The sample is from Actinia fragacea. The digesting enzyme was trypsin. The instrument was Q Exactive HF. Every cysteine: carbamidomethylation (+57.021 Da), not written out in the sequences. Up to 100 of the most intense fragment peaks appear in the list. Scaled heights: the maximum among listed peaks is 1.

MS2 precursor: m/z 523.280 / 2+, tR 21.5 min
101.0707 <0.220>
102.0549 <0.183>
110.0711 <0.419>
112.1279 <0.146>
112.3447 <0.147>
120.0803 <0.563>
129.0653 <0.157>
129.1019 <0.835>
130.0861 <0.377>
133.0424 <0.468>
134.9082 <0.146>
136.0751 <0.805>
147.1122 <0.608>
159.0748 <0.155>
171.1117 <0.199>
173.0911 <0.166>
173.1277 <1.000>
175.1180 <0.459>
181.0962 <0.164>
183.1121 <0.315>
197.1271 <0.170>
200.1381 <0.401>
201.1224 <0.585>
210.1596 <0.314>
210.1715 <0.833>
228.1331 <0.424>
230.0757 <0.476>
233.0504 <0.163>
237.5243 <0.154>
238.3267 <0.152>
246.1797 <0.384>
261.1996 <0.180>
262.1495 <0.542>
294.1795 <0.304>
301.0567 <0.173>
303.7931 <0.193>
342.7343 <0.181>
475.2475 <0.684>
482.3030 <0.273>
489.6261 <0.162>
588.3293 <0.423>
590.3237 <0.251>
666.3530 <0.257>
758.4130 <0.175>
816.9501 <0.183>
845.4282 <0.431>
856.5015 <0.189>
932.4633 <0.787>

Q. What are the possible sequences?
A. ISEQIGGDVK
P(correct): 99%

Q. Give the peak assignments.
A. 147.11 (y(1)); 246.18 (y(2)); 475.25 (y(5)); 588.33 (y(6)); 845.43 (y(8)); 932.46 (y(9)); 201.12 (b(2)); 129.10 (y(1)-H2O); 130.09 (y(1)-NH3); 183.11 (b(2)-H2O); 173.13 (a(2)); 228.13 (internal-IGG); 230.08 (internal-GGD); 101.07 (Imm-Q); 102.05 (Imm-E)

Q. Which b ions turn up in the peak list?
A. b2.